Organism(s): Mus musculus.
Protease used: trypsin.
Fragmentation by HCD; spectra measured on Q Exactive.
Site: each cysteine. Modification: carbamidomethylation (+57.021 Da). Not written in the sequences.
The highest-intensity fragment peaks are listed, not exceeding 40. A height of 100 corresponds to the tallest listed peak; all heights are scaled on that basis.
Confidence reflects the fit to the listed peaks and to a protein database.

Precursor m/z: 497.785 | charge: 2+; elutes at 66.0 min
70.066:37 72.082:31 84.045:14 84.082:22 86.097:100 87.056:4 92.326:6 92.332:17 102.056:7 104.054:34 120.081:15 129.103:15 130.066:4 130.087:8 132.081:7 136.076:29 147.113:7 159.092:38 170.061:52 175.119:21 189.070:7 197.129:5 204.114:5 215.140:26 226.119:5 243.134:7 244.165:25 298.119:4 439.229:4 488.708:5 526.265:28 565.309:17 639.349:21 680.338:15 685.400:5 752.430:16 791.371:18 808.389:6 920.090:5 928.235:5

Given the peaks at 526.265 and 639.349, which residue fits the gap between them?
The difference is 113.084, which corresponds to leucine or isoleucine (L/I), residue mass 113.084.

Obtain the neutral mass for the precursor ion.
M = (m/z − 1.00728) × 2 = 993.555 Da.

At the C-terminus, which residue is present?
That is arginine (R).

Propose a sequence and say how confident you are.
1. EIIISTYR - 0.99

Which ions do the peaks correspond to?
175.119: y1 | 439.229: y3 | 526.265: y4 | 639.349: y5 | 752.430: y6 | 243.134: b2 | 102.056: a1 | 215.140: a2 | 84.045: immonium E-H2O | 86.097: immonium L/I | 136.076: immonium Y

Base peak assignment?
m/z 86.097 represents immonium L/I, namely the immonium ion of leucine or isoleucine.

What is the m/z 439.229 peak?
What appears at m/z 439.229 is y3, namely the last 3 residues (TYR), charge 1+.

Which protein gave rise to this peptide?
Paladin (Pald1, P70261), residues 749 to 756.